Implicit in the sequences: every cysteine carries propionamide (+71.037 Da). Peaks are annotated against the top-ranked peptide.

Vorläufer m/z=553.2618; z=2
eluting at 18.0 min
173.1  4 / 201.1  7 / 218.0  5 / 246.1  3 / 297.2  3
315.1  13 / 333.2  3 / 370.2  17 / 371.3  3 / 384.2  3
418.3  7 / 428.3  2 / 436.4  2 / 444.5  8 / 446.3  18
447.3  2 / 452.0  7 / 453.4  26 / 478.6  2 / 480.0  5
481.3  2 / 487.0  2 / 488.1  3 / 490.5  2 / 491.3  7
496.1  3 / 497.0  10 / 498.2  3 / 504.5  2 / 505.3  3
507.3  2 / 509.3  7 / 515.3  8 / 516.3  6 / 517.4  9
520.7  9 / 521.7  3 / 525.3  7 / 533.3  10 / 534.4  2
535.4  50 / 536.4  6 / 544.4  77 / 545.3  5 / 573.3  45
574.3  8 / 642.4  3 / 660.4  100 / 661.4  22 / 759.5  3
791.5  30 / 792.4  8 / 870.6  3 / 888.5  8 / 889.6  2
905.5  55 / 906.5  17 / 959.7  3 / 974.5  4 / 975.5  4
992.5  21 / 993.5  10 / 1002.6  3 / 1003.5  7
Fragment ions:
ion	m/z
y5	573.3
y6 +S	660.4
y7 +M	791.5
y8 +N	905.5
y8^2	453.4
y9 +S	992.5
y9^2	497.0
b3 +ISN	315.1
b4 +M	446.3
b5 +S	533.3
b7 +PE	759.5
b8 +E	888.5
y6-18	642.4
y8-18^2	444.5
y9-18	974.5
b3-18	297.2
b4-18	428.3
b5-18	515.3
a4	418.3
a5	505.3
parent-18^2	544.4
b4 M+1	447.3
b5 M+1	534.4
y5 M+1	574.3
y6 M+1	661.4
y7 M+1	792.4
b8 M+1	889.6
y8 M+1	906.5
y9 M+1	993.5
Interpretation: ISNMSPEEAK (99%)
Calculated mass: 1104.5121 Da
Error: -2.8 ppm
Explained intensity: 72%
Backbone bonds with an ion: 7 of 9
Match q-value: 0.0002
Neutral mass: 1104.509 Da
Residues the ladder does not order: P6-E7, A9-K10

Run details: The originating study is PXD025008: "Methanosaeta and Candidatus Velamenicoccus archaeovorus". Cleaved with trypsin. Instrument used: LTQ Orbitrap Velos. Fragmentation used: CID. The fragment scans are low resolution (about ±0.5 m/z).